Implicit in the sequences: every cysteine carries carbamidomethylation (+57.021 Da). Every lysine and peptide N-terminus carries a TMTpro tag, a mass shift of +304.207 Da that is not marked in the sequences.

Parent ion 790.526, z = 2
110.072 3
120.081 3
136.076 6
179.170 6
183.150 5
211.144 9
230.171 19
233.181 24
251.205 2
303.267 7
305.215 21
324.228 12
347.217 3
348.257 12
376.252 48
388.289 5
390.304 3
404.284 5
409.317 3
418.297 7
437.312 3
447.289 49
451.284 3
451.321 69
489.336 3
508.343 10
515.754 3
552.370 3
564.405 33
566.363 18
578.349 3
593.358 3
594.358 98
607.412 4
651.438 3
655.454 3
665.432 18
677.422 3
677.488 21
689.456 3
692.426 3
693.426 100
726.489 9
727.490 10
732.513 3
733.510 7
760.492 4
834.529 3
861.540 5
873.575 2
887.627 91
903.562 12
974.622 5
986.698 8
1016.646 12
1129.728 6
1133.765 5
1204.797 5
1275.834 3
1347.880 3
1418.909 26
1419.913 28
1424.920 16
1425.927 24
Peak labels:
451.321 → y1
564.405 → y2
677.488 → y3
887.627 → y5
986.698 → y6
1133.765 → y7
1204.797 → y8
376.252 → b1
447.289 → b2
594.358 → b3
693.426 → b4
903.562 → b6
1016.646 → b7
1129.728 → b8
348.257 → a1
566.363 → a3
665.432 → a4
183.150 → internal PL-CO
211.144 → internal PL
324.228 → internal PLL
437.312 → internal PLLL
120.081 → F immonium
305.215 → cleaved tag
Peptide: AAFVPLLLK - confident, 99%
PTMs: only the fixed ones; Molecular formula: C65[13C]14H132N12[15N]4O16; Calculated mass: 1579.0358 Da; Explained intensity: 70%; Source protein: Condensin complex subunit 1 (NCAPD2, Q15021); Species: Homo sapiens; Observed mass: 1579.037 Da; Cleavage: one end was not made by the enzyme; Residues the ladder does not order: P5-L6

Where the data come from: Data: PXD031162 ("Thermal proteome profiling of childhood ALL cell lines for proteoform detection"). The sample material stems from Homo sapiens. Recorded for this sample: material: cells; health: childhood B cell precursor acute lymphoblastic leukemia; extract: soluble protein after heat treatment; fraction: 56. The proteins had been digested by trypsin. Setup: Q Exactive HF, HCD.